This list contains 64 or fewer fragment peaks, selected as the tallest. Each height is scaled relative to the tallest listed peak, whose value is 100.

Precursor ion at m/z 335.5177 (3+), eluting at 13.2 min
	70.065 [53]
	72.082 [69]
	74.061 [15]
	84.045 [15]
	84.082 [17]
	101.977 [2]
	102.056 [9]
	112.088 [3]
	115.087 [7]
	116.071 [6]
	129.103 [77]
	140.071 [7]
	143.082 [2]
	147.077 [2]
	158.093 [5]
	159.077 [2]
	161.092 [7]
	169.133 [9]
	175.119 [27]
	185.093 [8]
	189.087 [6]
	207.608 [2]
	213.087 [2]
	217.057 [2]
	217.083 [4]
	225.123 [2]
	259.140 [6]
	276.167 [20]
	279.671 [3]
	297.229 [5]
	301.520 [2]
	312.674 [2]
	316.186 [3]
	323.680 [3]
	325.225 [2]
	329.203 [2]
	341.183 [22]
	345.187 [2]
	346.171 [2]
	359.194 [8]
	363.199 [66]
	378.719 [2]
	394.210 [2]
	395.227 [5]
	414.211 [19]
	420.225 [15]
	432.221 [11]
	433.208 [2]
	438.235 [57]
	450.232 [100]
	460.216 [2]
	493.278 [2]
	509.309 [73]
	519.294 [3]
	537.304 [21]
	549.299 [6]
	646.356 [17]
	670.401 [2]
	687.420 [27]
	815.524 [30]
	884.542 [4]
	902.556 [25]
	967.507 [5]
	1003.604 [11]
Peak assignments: 70.065 Imm-P, 72.082 Imm-V, 74.061 Imm-T, 84.045 Imm-E-H2O, 84.082 Imm-K-NH3, 102.056 a1, 112.088 Imm-R-NH3, 158.093 y1-NH3, 161.092 internal ST-CO, 175.119 y1, 189.087 internal ST, 213.087 b2-H2O, 259.140 y2-NH3, 276.167 y2, 312.674 b6-H2O++, 323.680 y6++, 325.225 internal KPV, 341.183 b3-H2O, 345.187 y3-H2O, 346.171 y3-NH3, 359.194 b3, 363.199 y3, 378.719 y7-H2O++, 432.221 y4-H2O, 433.208 y4-NH3, 438.235 b4-H2O, 450.232 y4, 537.304 b5-H2O, 549.299 y5, 646.356 y6
Best candidate: ETKPVSSTR, 99%
Modifications: none; Explained intensity: 61%; Backbone bonds with an ion: 6 of 8; Protein match: Protein FAM193A (FAM193A, P78312); Protein positions: 859-867; Organism: Homo sapiens

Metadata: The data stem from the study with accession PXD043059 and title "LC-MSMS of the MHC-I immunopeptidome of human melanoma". The sample was taken from Homo sapiens. Conditions of this sample: extract: MHC class I immunoprecipitated peptides. The samples were not digested with a protease. Instrument of acquisition: orbitrap.